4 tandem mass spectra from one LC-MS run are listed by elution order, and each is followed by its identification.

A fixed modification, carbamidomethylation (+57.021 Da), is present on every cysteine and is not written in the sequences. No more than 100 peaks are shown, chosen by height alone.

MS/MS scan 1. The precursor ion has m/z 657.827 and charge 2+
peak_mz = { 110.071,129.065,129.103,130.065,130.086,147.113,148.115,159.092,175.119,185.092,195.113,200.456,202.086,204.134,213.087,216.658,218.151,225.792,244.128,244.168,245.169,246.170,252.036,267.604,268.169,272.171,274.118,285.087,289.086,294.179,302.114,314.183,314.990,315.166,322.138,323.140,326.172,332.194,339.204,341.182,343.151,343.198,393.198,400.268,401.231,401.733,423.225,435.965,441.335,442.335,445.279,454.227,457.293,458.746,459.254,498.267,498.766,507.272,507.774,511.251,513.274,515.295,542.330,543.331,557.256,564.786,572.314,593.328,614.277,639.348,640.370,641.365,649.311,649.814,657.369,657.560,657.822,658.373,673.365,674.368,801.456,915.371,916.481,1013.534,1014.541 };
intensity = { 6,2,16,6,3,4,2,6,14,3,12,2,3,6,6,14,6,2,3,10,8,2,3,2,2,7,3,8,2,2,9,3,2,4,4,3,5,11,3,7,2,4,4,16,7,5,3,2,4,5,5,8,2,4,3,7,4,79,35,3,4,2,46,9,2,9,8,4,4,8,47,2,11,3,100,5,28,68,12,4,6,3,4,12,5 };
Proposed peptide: WDPDKTGDKPR 99%
Peak identities: W immonium (159.092), y1 (175.119), internal DP-CO (185.092), internal DP (213.087), internal DK (244.128), y2 (272.171), a2 (274.118), b2 (302.114), internal PDK (341.182), y3 (400.268), y7²⁺ (401.231), y7²⁺ M+1 (401.733), y8²⁺ (458.746), y4-NH3 (498.267), y9²⁺ (507.272), y9²⁺ M+1 (507.774), y4 (515.295), y10²⁺ (564.786), y5 (572.314), internal PDKTGD (614.277), precursor-NH3²⁺ (649.311), precursor-NH3²⁺ M+1 (649.814), precursor²⁺ (657.822), y6 (673.365), y6 M+1 (674.368), y7 (801.456), y8 (916.481), y9 (1013.534), y9 M+1 (1014.541)

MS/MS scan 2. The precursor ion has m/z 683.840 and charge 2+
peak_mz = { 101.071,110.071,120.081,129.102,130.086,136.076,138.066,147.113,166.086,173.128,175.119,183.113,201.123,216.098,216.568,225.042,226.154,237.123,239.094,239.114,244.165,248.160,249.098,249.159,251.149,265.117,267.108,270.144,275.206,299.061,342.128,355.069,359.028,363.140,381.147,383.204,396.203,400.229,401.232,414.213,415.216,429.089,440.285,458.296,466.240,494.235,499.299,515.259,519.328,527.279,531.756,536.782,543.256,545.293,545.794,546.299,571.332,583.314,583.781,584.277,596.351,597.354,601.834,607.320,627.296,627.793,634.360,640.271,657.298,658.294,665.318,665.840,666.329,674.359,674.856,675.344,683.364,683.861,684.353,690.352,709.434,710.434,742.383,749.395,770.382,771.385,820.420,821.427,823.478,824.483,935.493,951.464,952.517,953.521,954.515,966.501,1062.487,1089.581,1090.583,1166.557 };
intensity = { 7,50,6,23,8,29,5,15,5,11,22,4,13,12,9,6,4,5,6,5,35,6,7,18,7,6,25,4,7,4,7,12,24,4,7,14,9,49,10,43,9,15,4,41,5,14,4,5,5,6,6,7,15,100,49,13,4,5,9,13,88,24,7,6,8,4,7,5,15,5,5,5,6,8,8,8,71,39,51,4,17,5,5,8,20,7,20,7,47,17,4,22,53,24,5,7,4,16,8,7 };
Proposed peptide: LSSQMADDMLKK 90%
Peak identities: Q immonium (101.071), y1-H2O (129.102), y1-NH3 (130.086), y1 (147.113), a2 (173.128), b2-H2O (183.113), b2 (201.123), b3-H2O (270.144), y2 (275.206), y4 (519.328), y9-NH3²⁺ (531.756), y10²⁺ (583.781), y10²⁺ M+1 (584.277), y11²⁺ (627.296), y11²⁺ M+1 (627.793), y5 (634.360), y6 (749.395), y7 (820.420), y7 M+1 (821.427), y8 (951.464), y9-NH3 (1062.487), y10 (1166.557)
Apparently also in the isolation window: YLHENLPVPQR, charge 2, m/z 683.37; its peaks: y1 (175.119), y3 (400.229), b3 (414.213), y4 (499.299), b4 (543.256), y5 (596.351), b5 (657.298), y6 (709.434), b6 (770.382), y7 (823.478), y8 (952.517), b8 (966.501), y9 (1089.581)

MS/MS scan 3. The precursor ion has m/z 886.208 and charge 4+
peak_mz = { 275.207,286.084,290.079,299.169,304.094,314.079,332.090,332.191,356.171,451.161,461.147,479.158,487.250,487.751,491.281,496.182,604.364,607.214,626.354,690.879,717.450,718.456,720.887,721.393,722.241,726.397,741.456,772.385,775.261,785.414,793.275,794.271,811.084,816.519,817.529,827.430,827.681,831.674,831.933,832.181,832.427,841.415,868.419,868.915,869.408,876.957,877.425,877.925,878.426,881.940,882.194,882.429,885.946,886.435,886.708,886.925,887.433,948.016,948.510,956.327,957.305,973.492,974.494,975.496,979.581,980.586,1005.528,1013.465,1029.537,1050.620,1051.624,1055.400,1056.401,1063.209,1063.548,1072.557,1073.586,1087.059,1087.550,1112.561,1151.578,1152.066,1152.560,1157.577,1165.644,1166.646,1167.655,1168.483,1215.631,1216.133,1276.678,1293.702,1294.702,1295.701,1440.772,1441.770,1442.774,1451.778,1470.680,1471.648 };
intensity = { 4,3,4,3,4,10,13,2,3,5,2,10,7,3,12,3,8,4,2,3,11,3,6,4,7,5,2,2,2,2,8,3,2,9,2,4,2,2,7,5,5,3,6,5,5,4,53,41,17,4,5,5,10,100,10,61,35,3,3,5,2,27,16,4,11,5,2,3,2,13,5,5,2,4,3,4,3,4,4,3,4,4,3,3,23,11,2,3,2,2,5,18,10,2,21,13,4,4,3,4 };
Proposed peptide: FAHTNIESLVKEYDDNGEGITIFRPLHLANK 90%
Peak identities: y3 (332.191), b3 (356.171), y29⁴⁺ (831.674), precursor-NH3⁴⁺ (881.940), precursor-NH3⁴⁺ M+1 (882.194), y17²⁺ (948.016), y17²⁺ M+1 (948.510), y18²⁺ (1005.528), y19²⁺ (1087.059), b10 (1112.561), y20²⁺ (1151.578), y21²⁺ (1215.631), y21²⁺ M+1 (1216.133)

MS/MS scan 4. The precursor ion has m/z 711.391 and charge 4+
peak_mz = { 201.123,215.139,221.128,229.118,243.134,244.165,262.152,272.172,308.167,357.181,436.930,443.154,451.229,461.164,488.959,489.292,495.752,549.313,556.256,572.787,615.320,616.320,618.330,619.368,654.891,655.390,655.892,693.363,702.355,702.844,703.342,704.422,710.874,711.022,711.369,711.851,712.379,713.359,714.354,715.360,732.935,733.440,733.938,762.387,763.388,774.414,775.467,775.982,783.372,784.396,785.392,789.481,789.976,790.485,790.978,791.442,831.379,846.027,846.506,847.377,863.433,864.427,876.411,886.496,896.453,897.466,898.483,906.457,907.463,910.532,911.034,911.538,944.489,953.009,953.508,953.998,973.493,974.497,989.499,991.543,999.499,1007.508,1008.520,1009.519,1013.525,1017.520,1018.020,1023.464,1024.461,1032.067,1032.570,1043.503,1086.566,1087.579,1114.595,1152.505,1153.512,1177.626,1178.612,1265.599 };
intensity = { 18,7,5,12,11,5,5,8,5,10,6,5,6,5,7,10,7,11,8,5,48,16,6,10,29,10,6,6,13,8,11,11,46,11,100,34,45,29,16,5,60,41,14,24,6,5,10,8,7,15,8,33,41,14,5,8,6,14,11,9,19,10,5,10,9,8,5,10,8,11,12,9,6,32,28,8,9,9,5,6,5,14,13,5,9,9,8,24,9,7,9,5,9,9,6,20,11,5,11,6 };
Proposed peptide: RPLRSSGVALSIAVGLLECTFPNTGAR 90%
Peak identities: y6²⁺ (308.167), b13³⁺ (436.930), b15³⁺ (488.959), b15³⁺ M+1 (489.292), y6 (615.320), y6 M+1 (616.320), b12²⁺ (619.368), b13²⁺ (654.891), b13²⁺ M+1 (655.390), b13²⁺ M+2 (655.892), b14²⁺ (704.422), b15²⁺ (732.935), b15²⁺ M+1 (733.440), b15²⁺ M+2 (733.938), y7 (762.387), y7 M+1 (763.388), b16²⁺ (789.481), b16²⁺ M+1 (789.976), b17²⁺ (846.027), y8 (863.433), b18²⁺ (910.532), b18²⁺ M+1 (911.034), b18²⁺ M+2 (911.538), y9 (1023.464), y9 M+1 (1024.461), b20-H2O²⁺ (1032.067), b20-H2O²⁺ M+1 (1032.570), b21²⁺ (1114.595), y10 (1152.505), y10 M+1 (1153.512), y11 (1265.599)

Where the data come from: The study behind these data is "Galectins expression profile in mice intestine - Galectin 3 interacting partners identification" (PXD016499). Source organism: Mus musculus. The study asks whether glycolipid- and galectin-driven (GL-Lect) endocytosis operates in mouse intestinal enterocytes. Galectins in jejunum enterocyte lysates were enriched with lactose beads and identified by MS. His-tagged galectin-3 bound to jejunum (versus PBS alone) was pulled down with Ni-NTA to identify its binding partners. Experimental condition: strain: C57BL/6; material: jejunum enterocytes. Proteins were digested with trypsin. Fragmentation was carried out by HCD.